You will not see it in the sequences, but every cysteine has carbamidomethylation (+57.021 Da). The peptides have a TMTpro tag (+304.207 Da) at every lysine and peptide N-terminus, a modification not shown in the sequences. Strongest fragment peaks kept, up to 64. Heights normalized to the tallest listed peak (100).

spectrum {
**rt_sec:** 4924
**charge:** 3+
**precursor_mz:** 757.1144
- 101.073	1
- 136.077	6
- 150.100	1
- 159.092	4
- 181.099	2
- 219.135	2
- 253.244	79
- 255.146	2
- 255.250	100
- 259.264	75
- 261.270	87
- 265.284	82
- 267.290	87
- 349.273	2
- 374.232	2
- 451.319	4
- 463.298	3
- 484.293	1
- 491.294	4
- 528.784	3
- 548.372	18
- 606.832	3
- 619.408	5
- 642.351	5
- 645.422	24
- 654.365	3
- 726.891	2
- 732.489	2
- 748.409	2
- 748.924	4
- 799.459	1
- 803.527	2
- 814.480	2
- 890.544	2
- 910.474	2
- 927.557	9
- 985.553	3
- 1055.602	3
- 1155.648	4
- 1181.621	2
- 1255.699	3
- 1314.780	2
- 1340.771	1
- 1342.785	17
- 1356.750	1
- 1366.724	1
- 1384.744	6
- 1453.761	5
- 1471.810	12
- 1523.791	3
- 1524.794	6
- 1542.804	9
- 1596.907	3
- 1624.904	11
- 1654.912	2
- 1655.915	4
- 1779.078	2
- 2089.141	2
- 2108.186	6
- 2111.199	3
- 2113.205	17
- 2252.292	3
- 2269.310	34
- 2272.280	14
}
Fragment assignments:
451.319	y1 +K
548.372	y2 +P
645.422	y3 +P
927.557	y6 +PGQ
491.294	b1 +W
910.474	b4 +YQQ
1342.785	b5 +K
748.924	b7++ +PG
1624.904	b8 +Q
463.298	a1
1314.780	a5
1596.907	a8
2269.310	precursor
136.077	immonium Y
159.092	immonium W
Candidate: WYQQKPGQPPK
Assignment confidence: strong
Mods: only the fixed ones
Chemical formula: C88[13C]21H168N20[15N]6O25
Intensity explained: 18%
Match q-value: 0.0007
Neutral mass: 2268.321 Da
Cleavage: one end was not made by the enzyme
Order taken from the database: Y2-Q4, P6-G7

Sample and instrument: The material is from Cricetulus griseus. Conditions of this sample: run type: fraction series; strain: CHO-K1 GS; material: cells; extract: tryptic peptides, high pH reversed-phase fraction; fraction: fraction 4. Cleavage enzyme: trypsin. What were the spectra measured on? timsTOF Pro.